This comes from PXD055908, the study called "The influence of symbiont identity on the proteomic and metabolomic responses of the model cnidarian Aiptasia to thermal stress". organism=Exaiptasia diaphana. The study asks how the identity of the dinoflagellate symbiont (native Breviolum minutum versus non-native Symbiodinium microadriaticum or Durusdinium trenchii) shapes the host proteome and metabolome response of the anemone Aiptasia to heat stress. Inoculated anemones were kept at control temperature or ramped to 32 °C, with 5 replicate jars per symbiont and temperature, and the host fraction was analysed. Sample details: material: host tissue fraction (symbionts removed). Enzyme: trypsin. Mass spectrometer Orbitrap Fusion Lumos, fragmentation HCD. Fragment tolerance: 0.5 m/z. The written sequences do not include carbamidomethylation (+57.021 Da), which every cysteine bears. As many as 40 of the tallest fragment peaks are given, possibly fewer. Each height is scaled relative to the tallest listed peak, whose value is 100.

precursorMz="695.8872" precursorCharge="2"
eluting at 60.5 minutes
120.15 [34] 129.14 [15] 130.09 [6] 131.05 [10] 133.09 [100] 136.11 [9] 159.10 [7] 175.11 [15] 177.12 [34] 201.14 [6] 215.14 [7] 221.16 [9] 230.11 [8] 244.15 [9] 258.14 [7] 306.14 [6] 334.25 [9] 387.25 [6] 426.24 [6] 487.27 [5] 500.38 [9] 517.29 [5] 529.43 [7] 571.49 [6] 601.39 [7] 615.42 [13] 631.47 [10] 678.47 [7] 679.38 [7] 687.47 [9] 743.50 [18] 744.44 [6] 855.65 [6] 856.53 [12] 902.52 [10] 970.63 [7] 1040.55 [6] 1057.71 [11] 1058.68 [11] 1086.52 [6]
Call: [Acetyl]-SGFSNLKDIIVR
Reliability: 0.99
PTMs: acetylation on the N-terminus
Elemental formula: C62H103N17O19
Matched intensity: 39%
Cleavages seen: 9 of 11
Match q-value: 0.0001
From protein: Dolichyl-diphosphooligosaccharide--protein glycosyltransferase subunit DAD1 (A0A913XAG4)
Measured neutral mass: 1389.760 Da
Annotation:
120.15 [34](Imm-F) 129.14 [15](unassigned) 130.09 [6](b(1)) 131.05 [10](unassigned) 133.09 [100](unassigned) 136.11 [9](unassigned) 159.10 [7](a(2)) 175.11 [15](y(1)) 177.12 [34](unassigned) 201.14 [6](unassigned) 215.14 [7](unassigned) 221.16 [9](unassigned) 230.11 [8](unassigned) 244.15 [9](unassigned) 258.14 [7](unassigned) 306.14 [6](a(3)) 334.25 [9](b(3)) 387.25 [6](y(3)) 426.24 [6](unassigned) 487.27 [5](unassigned) 500.38 [9](y(4)) 517.29 [5](b(5)-H2O) 529.43 [7](y(9)(2+)) 571.49 [6](unassigned) 601.39 [7](unassigned) 615.42 [13](y(5)) 631.47 [10](y(11)(2+)) 678.47 [7](unassigned) 679.38 [7](unassigned) 687.47 [9](unassigned) 743.50 [18](y(6)) 744.44 [6](y(6) iso1) 855.65 [6](unassigned) 856.53 [12](y(7)) 902.52 [10](unassigned) 970.63 [7](y(8)) 1040.55 [6](y(9)-NH3) 1057.71 [11](y(9)) 1058.68 [11](unassigned) 1086.52 [6](unassigned)